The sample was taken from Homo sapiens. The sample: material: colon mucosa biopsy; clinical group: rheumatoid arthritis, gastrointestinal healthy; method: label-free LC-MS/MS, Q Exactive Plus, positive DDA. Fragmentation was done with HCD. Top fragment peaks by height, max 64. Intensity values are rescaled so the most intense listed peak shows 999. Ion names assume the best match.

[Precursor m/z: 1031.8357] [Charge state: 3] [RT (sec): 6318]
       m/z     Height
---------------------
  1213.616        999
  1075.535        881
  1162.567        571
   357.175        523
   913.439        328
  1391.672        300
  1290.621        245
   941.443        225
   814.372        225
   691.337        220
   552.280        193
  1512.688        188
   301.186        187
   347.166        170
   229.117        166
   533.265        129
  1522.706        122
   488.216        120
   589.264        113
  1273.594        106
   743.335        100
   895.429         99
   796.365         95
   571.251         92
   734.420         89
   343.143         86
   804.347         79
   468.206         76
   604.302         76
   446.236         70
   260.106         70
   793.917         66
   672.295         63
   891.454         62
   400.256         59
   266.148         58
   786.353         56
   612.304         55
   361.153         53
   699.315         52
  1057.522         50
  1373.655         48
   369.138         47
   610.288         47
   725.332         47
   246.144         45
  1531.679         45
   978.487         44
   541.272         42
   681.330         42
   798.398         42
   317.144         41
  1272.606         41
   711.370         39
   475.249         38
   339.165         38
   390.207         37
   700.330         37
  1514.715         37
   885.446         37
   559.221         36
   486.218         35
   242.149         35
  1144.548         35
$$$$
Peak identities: y3 347.166, y4 446.236, y5 533.265, y6 604.302, y7 691.337, y9 891.454, y10 978.487, y11 1075.535, y12 1162.567, y13 1290.621, y14 1391.672, y15 1522.706, y11-H2O 1057.522, y12-H2O 1144.548, y13-H2O 1272.606, y13-NH3 1273.594, y14-H2O 1373.655, int(TQS) 317.144, int(QMT-H2O) 343.143, int(DIQ) 357.175, int(QMT) 361.153, int(DIQM) 488.216
First choice: LLLWFPGARC[Carbamidomethyl]DIQMTQSPSSLSASVGDR selected as M+1
Estimated confidence: about even, 50%
Next best: LLLWFPGARC[Carbamidomethyl]DIQ[Deamidated]MTQSPSSLSASVGDR [less likely, 30%]; LLLWFPGAR[Deamidated]C[Carbamidomethyl]DIQMTQSPSSLSASVGDR [less likely, 10%]
From protein: Immunoglobulin kappa variable 1-17 (IGKV1-17, P01599) | Residues: 13-40 | Protein's organism: Homo sapiens